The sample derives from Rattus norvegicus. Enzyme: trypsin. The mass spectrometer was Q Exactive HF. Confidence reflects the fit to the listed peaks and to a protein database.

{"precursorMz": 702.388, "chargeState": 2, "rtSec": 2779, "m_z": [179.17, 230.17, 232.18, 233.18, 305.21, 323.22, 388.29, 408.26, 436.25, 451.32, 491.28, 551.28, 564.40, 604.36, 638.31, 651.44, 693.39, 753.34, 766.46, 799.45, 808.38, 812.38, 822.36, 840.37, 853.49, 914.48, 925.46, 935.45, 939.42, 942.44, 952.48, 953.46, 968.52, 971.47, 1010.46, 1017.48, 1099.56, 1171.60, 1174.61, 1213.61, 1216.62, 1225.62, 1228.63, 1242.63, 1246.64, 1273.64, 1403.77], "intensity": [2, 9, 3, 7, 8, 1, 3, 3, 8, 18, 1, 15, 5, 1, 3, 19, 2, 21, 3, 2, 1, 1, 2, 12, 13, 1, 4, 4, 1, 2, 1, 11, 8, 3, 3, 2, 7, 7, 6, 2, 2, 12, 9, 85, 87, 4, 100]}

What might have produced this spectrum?
(+304.21)-MDSN(+0.98)SLK(+304.21)
Probability correct: 99%
Not ruled out: none close

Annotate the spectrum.
- precursor, 1403.77
- b4, 753.34
- y3, 651.44
- y1, 451.32
- b2, 551.28
- y5, 853.49
- b5, 840.37
- b6, 953.46
- b1, 436.25
- whole tag, 305.21
- y6, 968.52
- y2, 564.40
- a6, 925.46
- b6-H2O, 935.45
- a1, 408.26
- b3, 638.31
- y4, 766.46
- b5-H2O, 822.36
- precursor-H2O²⁺, 693.39
- a5, 812.38

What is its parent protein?
G protein-regulated inducer of neurite outgrowth 1 (Gprin1, A0A8I6AJM0), residues 100 to 106.

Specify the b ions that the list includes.
b1, b2, b3, b4, b5 and b6.

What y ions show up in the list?
y1, y2, y3, y4, y5 and y6.